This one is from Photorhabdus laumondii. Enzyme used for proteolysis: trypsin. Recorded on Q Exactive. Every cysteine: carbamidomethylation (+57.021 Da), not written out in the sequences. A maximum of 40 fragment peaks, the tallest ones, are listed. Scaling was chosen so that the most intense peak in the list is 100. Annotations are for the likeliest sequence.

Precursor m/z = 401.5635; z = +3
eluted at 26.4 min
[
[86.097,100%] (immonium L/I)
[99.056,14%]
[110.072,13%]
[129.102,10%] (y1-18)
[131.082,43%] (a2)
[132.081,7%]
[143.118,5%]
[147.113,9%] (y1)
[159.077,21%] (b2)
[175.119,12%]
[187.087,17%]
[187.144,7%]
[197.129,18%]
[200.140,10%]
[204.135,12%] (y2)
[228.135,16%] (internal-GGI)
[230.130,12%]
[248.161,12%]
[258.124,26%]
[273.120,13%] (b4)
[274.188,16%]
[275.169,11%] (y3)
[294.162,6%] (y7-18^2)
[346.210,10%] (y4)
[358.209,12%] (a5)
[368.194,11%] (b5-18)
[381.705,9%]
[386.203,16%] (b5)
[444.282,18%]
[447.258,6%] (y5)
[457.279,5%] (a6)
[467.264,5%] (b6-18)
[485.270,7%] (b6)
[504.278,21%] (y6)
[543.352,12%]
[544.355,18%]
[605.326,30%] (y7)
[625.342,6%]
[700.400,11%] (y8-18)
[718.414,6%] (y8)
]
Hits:
- SAGGIVLTGTAAGK (0.99)
Chemical formula: C51H91N15O18 | Theoretical neutral mass: 1201.6667 Da | Share of listed intensity explained: 62% | Cleavages seen: 11 of 13 | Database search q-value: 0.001 | Source protein: Co-chaperonin GroES (groES, Q7MAZ6) | Protein positions: 21-34